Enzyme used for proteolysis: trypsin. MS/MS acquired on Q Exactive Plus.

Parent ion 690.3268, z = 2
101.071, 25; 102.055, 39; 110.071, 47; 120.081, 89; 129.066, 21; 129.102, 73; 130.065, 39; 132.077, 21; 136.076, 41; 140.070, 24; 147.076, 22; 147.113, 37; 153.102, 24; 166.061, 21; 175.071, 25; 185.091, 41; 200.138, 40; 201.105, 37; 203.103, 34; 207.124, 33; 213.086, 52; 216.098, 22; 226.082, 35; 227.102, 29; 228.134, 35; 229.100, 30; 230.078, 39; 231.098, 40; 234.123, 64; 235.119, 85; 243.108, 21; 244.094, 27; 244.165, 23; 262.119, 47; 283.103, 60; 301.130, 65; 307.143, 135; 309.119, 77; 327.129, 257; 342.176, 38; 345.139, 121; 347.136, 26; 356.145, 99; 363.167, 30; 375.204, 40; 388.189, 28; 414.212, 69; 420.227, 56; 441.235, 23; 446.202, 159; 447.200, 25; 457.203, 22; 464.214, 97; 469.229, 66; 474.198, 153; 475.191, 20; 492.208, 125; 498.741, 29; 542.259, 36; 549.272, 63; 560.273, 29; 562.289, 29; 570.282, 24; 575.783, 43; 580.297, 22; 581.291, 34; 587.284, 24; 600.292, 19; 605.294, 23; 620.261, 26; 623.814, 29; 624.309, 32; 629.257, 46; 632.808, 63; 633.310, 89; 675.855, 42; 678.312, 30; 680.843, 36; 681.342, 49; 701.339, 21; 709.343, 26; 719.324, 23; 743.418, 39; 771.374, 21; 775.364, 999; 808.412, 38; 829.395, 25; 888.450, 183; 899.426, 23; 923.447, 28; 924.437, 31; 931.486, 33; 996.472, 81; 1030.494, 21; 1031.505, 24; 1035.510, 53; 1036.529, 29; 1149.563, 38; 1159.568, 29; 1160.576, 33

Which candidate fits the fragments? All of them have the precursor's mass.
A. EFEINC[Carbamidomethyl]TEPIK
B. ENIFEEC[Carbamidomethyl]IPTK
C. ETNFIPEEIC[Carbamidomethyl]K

Choice C, ETNFIPEEIC[Carbamidomethyl]K.

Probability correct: 0.99
Peak identities:
* 102.055 = a1
* 120.081 = imm(F)
* 129.102 = y1-H2O
* 147.113 = y1
* 203.103 = a2
* 213.086 = b2-H2O
* 216.098 = int. TN
* 227.102 = int. PE
* 231.098 = b2
* 234.123 = int. NF-CO
* 262.119 = int. NF
* 307.143 = y2
* 327.129 = b3-H2O
* 345.139 = b3
* 356.145 = int. PEE
* 363.167 = int. TNF
* 375.204 = int. NFI
* 388.189 = y6^2+
* 420.227 = y3
* 464.214 = a4
* 469.229 = int. IPEE
* 474.198 = b4-H2O
* 492.208 = b4
* 549.272 = y4
* 587.284 = b5-H2O
* 605.294 = b5
* 629.257 = int. PEEIC[Carbamidomethyl]
* 678.312 = y5
* 775.364 = y6
* 888.450 = y7
* 1035.510 = y8
* 1149.563 = y9